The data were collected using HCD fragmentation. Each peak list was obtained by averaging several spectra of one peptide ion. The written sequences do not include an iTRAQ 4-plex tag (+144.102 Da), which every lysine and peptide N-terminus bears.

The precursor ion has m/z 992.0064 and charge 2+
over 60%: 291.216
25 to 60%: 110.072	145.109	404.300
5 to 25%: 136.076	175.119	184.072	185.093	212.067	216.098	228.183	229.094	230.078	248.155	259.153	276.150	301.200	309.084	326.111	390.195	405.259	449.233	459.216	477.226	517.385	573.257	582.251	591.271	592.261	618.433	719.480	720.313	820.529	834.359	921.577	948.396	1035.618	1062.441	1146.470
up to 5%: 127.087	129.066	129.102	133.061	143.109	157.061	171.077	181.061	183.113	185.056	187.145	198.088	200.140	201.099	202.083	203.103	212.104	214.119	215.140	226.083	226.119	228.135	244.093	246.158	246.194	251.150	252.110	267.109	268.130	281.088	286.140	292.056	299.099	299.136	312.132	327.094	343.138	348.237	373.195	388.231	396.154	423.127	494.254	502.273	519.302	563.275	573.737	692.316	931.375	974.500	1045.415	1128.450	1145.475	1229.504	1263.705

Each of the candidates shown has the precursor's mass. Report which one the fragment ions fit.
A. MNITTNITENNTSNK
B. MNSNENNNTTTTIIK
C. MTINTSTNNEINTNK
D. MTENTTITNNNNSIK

B: MNSNENNNTTTTIIK. Number of matched b and y ions: 4 for A, 17 for B, 3 for C and 3 for D.

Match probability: 99%
Fragment assignments: y1 at 291.216; y2 at 404.300; y3 at 517.385; y4 at 618.433; y5 at 719.480; y6 at 820.529; y7 at 921.577; y8 at 1035.618; y10 at 1263.705; b1 at 276.150; b2 at 390.195; b3 at 477.226; b4 at 591.271; b5 at 720.313; b6 at 834.359; b7 at 948.396; b8 at 1062.441; b3-18 at 459.216; b4-18 at 573.257; b7-17 at 931.375; b8-17 at 1045.415; b9-18 at 1145.475; b9-17 at 1146.470; a1 at 248.155; a3 at 449.233; a4 at 563.275; a5 at 692.316; NS-18 internal at 184.072; TT-18 internal at 185.093; TI-28 internal at 187.145; NT-18 internal at 198.088; NN-28 internal at 201.099; NS internal at 202.083; TT internal at 203.103; TI internal at 215.140; NT internal at 216.098; NE-18 internal at 226.083; NN internal at 229.094; NE internal at 244.093; NNN internal at 343.138; intact tag at 145.109